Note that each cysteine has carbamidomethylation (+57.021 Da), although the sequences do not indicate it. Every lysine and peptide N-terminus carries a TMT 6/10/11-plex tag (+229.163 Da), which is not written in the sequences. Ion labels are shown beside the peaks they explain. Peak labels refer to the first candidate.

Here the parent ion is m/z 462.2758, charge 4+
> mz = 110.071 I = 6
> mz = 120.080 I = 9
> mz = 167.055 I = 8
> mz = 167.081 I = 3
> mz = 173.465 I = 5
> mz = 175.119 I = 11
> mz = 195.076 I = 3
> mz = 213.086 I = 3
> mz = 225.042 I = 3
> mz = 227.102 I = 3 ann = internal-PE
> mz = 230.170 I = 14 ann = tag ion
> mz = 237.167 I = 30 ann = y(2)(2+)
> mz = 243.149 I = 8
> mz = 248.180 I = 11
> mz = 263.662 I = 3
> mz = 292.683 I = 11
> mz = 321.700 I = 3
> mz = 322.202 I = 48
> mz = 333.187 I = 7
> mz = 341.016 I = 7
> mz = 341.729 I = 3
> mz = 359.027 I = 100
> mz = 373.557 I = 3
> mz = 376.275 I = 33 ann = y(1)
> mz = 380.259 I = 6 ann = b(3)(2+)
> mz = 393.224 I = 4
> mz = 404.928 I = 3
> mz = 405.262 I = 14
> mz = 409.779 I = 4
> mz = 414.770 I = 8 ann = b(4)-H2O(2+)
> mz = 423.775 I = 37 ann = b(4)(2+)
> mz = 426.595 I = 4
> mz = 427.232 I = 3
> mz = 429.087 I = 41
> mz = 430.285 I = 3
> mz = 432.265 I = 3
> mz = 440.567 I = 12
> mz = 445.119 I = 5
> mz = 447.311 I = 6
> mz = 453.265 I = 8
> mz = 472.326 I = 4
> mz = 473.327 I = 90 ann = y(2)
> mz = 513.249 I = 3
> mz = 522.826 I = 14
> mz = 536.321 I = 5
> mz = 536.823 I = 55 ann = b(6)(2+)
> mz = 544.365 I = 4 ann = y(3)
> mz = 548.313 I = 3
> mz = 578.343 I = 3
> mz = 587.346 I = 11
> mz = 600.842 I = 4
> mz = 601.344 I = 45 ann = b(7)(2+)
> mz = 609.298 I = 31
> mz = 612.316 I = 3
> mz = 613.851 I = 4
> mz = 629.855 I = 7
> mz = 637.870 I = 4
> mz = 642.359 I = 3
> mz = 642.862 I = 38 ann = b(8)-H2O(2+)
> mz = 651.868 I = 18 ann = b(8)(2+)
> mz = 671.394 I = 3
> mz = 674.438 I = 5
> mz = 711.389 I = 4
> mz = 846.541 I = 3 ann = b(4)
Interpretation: KATSPEETAPK 99%
Calculated monoisotopic mass: 1845.0816 Da; Precursor error: -4.1 ppm; Intensity explained: 45%; Cleavages seen: 7 of 10; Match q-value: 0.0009; Protein: Uncharacterized protein (CTHT_0011900, G0S106); Location: 22-32; Order not shown by the fragments: K1-T3, P5-E6

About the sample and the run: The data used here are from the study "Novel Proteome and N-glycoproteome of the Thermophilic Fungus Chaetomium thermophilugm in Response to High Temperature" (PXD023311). The biological source of the sample is Thermochaetoides thermophila. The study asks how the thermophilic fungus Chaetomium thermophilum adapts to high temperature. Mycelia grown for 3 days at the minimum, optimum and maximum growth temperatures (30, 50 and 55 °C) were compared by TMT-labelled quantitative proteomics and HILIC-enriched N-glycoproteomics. Recorded for this sample: strain: CGMCC 3.17990; material: mycelium; medium: CCM medium; time: 3 days growth; temperature: 30, 50 and 55 °C mixed in one TMT set; fraction: 17. The digestion used trypsin. Instrument: Q Exactive Plus, HCD.